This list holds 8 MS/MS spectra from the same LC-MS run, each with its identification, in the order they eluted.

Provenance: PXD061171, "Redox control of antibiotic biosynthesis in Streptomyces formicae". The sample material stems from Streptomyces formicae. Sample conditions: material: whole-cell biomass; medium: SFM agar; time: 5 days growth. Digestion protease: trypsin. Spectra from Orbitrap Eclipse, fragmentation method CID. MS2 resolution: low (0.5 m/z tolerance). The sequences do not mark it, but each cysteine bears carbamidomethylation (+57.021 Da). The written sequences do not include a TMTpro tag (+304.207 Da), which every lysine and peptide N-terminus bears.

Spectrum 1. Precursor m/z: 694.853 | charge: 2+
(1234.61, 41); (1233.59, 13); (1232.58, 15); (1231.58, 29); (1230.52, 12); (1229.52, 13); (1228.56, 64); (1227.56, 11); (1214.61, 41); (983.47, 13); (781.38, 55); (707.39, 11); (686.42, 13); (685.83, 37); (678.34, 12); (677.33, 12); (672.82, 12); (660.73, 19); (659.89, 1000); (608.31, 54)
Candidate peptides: {"TSDVYTGADR": "90%"}
Matched intensity: 13% | Bonds covered: 3 of 9 | Protein match: Uncharacterized protein (KY5_0716, A0A291Q2N8) | Protein's organism: Streptomyces formicae
Interpreted peaks: b3 at 608.31 | p-H2O++ at 685.83 | b4 at 707.39 | y7 at 781.38 | b9 at 1214.61

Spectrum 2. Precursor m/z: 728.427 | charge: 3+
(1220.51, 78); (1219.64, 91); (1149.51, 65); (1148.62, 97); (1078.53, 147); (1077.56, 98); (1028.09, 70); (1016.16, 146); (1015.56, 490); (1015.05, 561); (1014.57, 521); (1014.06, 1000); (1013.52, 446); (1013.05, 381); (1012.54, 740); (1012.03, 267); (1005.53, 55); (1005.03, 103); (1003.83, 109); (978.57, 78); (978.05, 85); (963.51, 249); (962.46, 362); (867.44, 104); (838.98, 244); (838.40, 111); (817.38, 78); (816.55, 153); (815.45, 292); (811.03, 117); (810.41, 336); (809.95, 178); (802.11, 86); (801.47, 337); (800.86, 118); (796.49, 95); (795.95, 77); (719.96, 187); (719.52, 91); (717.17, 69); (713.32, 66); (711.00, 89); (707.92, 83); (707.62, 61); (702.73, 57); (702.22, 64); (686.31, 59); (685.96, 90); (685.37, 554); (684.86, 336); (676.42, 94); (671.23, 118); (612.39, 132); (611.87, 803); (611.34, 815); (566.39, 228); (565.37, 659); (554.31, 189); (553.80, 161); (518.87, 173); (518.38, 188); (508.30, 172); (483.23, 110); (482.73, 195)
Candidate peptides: {"KAGVAADFSYGGK": "99%"}
Matched intensity: 36% | Bonds covered: 8 of 12 | Protein match: Histidine--tRNA ligase (hisS, A0A291Q3K6) | Protein's organism: Streptomyces formicae
Interpreted peaks: b4++ at 482.73 | y2 at 508.30 | b5++ at 518.38 | b6++ at 554.31 | y3 at 565.37 | y3 isotope at 566.39 | b7++ at 611.34 | b8++ at 685.37 | b9-H2O++ at 719.52 | b10++ at 810.41 | y5 at 815.45 | y5 isotope at 816.55 | b11++ at 838.40 | b12++ at 867.44 | y6 at 962.46 | y6 isotope at 963.51 | y7 at 1077.56 | y8 at 1148.62 | y8 isotope at 1149.51 | y9 at 1219.64 | y9 isotope at 1220.51

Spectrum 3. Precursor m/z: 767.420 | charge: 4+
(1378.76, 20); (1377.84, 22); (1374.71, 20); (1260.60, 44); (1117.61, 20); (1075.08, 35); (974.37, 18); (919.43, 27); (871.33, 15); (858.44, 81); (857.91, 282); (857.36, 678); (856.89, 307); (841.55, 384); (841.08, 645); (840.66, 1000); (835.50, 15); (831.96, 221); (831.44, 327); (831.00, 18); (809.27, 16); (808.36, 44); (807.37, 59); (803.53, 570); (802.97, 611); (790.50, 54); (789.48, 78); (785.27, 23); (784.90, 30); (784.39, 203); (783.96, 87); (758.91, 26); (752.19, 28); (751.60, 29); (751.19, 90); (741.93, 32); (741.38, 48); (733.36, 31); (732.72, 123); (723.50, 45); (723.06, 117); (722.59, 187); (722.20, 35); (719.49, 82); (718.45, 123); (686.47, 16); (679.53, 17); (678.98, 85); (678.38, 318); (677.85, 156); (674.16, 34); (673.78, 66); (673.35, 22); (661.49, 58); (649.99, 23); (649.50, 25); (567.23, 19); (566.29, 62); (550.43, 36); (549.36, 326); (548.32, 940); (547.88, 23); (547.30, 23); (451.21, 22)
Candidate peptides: {"TEQQQPAAAPDRDPHAFIAGLPK": "99%"}
Matched intensity: 46% | Bonds covered: 7 of 22 | Protein match: Adenosine deaminase (KY5_5817, A0A291QHB6) | Protein's organism: Streptomyces formicae
Interpreted peaks: y1 at 451.21 | y2 at 548.32 | y2 isotope at 549.36 | y3 at 661.49 | y10++ at 677.85 | y4 at 718.45 | b17+++ at 722.59 | b19+++ at 783.96 | y5 at 789.48 | b20+++ at 802.97 | b21+++ at 840.66 | b13++ at 857.36

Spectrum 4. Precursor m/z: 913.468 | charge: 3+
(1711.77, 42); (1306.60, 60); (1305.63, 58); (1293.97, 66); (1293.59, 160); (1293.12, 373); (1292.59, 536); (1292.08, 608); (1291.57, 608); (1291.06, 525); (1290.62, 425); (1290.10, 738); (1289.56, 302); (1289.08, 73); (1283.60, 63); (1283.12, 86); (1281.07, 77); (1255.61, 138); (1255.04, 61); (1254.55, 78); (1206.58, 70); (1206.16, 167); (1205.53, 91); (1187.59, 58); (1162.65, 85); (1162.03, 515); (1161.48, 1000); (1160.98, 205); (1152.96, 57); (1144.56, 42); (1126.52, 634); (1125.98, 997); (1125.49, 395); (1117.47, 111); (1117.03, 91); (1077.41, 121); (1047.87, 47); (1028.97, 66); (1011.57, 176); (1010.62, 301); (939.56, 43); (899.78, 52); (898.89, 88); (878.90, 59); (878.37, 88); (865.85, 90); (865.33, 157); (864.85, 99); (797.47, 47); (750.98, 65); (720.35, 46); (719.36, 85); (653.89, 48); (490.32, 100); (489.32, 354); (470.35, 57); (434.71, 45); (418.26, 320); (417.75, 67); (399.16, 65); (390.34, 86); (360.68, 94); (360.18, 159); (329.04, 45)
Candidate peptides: {"IAPPGGAAAPYYTGPSEDFSRPGR": "99%"}
Matched intensity: 35% | Bonds covered: 12 of 23 | Protein match: Uncharacterized protein (KY5_0425, A0A291Q1P0) | Protein's organism: Streptomyces formicae
Interpreted peaks: y3 at 329.04 | y6++ at 360.18 | a1 at 390.34 | y7++ at 417.75 | b1 at 418.26 | b2 at 489.32 | b2 isotope at 490.32 | y6 at 719.36 | y6 isotope at 720.35 | y22+++ at 750.98 | b6 at 797.47 | y15++ at 865.33 | b8 at 939.56 | b9 or b18++ at 1010.62 | y20++ at 1028.97 | y21++ at 1077.41 | y22-NH3++ or y22-H2O++ at 1117.03 | y22++ at 1125.98 | y23++ at 1161.48 | y11-NH3 at 1187.59 | b21++ at 1205.53 | b23++ at 1283.12 | y12 at 1305.63 | y15-NH3 at 1711.77

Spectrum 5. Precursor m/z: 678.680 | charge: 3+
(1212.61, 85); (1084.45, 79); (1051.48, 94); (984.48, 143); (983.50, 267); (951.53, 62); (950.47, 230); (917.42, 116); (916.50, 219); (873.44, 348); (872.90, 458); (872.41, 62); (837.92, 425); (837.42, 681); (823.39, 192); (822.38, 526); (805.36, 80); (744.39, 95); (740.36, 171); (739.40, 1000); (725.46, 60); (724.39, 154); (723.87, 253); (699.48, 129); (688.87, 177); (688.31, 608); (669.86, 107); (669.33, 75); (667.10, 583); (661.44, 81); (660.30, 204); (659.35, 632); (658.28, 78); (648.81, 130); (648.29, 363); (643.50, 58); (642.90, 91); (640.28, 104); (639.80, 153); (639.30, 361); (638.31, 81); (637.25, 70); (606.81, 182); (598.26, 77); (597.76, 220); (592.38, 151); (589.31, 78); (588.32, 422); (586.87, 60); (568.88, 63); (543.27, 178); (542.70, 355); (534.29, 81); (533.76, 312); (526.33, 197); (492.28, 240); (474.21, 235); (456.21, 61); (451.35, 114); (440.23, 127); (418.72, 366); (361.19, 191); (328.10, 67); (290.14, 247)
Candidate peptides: {"TADFPFTQYANLADR": "99%"}
Matched intensity: 67% | Bonds covered: 11 of 14 | Protein match: Probable allantoicase (alc, A0A291QJ86) | Protein's organism: Streptomyces formicae
Interpreted peaks: y2 at 290.14 | y3 at 361.19 | b5++ at 418.72 | y4-H2O at 456.21 | y4 at 474.21 | b6++ at 492.28 | y9++ at 526.33 | b7-H2O++ at 533.76 | b7++ at 542.70 | y5 at 588.32 | y5 isotope at 589.31 | b3 at 592.38 | b8-H2O++ at 597.76 | b8++ at 606.81 | y11++ at 648.29 | y6 at 659.35 | y6 isotope at 660.30 | b9++ at 688.31 | b10++ at 723.87 | b4 at 739.40 | b4 isotope at 740.36 | y7-NH3 at 805.36 | y7 at 822.38 | y7 isotope at 823.39 | b12++ at 837.42 | b13++ at 872.90 | y8 at 950.47 | y8 isotope at 951.53 | b6 at 983.50 | b6 isotope at 984.48 | y9 at 1051.48 | b7 at 1084.45 | b8 at 1212.61

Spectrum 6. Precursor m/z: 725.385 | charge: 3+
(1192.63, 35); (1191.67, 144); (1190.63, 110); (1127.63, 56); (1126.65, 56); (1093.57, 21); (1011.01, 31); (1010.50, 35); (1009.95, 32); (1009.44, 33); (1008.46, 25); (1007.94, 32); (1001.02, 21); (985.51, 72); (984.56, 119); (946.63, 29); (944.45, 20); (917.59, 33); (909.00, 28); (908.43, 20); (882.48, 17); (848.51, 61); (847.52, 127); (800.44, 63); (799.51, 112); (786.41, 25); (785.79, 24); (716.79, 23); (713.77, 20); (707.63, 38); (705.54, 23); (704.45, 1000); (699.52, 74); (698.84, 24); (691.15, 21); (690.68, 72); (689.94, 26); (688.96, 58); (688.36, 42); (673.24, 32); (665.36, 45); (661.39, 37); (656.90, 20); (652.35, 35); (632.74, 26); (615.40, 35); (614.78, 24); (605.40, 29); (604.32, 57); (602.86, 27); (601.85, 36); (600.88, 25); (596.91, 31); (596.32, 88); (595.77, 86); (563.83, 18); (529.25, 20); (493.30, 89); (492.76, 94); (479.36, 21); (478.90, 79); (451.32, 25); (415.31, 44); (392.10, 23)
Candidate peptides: {"LGEGWHPFM[+15.9949]PTLEALR": "99%"}
Matched intensity: 28% | Bonds covered: 7 of 15 | Protein match: Luciferase-like protein (KY5_6589c, A0A291QJA2) | Protein's organism: Streptomyces formicae
Interpreted peaks: b6++ at 492.76 | y10++ at 595.77 | b3 at 604.32 | b3 isotope at 605.40 | b4 at 661.39 | b9++ at 688.36 | y7 at 799.51 | y7 isotope at 800.44 | b5 at 847.52 | b5 isotope at 848.51 | y8 at 946.63 | b6 at 984.56 | b6 isotope at 985.51 | y9 at 1093.57 | y10 at 1190.63

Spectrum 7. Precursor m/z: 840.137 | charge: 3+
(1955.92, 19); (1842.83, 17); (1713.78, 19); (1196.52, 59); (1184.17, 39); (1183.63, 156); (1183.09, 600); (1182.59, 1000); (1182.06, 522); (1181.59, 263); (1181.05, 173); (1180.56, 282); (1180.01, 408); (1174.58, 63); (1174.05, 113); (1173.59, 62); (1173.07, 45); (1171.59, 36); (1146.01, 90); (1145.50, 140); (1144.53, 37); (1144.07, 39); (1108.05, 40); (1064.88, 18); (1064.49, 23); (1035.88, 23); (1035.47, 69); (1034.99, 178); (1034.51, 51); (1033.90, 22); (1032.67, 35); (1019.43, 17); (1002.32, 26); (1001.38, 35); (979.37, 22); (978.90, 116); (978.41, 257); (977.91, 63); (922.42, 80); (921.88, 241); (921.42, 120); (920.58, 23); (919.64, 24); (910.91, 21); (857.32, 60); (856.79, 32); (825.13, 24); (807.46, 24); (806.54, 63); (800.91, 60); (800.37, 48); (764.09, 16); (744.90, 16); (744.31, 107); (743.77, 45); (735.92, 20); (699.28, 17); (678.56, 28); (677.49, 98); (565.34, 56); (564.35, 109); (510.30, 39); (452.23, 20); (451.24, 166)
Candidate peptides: {"SCFYRPQNELLELLK": "90%"}
Matched intensity: 23% | Bonds covered: 7 of 14 | Protein match: Radical SAM domain protein (KY5_6968c, A0A291QKE9) | Protein's organism: Streptomyces formicae
Interpreted peaks: y1 at 451.24 | y1 isotope at 452.23 | y2 at 564.35 | y3 at 677.49 | y3 isotope at 678.56 | b3 at 699.28 | b9++ at 744.31 | b10++ at 800.37 | y4 at 806.54 | y4 isotope at 807.46 | b11++ at 856.79 | y12++ at 910.91 | y5 at 919.64 | b12++ at 921.88 | b13++ at 978.41 | b5-NH3 at 1001.38 | b5-NH3 isotope at 1002.32 | y6 at 1032.67 | b14++ at 1034.99

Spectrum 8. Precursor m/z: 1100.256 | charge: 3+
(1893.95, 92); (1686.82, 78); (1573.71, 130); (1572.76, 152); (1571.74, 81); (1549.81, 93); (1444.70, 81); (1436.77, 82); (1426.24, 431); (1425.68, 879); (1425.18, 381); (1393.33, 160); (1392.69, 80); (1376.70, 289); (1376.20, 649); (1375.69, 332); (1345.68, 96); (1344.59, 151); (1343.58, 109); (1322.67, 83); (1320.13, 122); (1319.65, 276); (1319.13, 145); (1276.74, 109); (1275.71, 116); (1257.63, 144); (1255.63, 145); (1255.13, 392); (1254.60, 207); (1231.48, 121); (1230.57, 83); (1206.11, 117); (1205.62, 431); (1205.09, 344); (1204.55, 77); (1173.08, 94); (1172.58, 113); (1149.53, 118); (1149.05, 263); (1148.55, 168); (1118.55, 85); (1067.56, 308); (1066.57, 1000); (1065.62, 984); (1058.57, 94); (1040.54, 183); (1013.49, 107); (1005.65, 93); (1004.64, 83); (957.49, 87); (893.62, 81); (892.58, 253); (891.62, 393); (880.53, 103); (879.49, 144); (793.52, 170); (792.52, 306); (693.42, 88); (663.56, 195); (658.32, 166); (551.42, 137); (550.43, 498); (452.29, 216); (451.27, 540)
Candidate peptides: {"FAGIDAWPLCLDTQDTDAIVEIVK": "90%"}
Matched intensity: 38% | Bonds covered: 10 of 23
Interpreted peaks: y1 at 451.27 | y2 at 550.43 | y2 isotope at 551.42 | y3 at 663.56 | b4 at 693.42 | y4 at 792.52 | y4 isotope at 793.52 | b6 at 879.49 | b6 isotope at 880.53 | y5 at 891.62 | y5 isotope at 892.58 | y6 or b15++ at 1004.64 | b7 at 1065.62 | b18++ at 1148.55 | b19++ at 1205.09 | b20++ at 1254.60 | b9-H2O at 1257.63 | b9 at 1275.71 | b9 isotope at 1276.74 | b21++ at 1319.13 | b23++ at 1425.18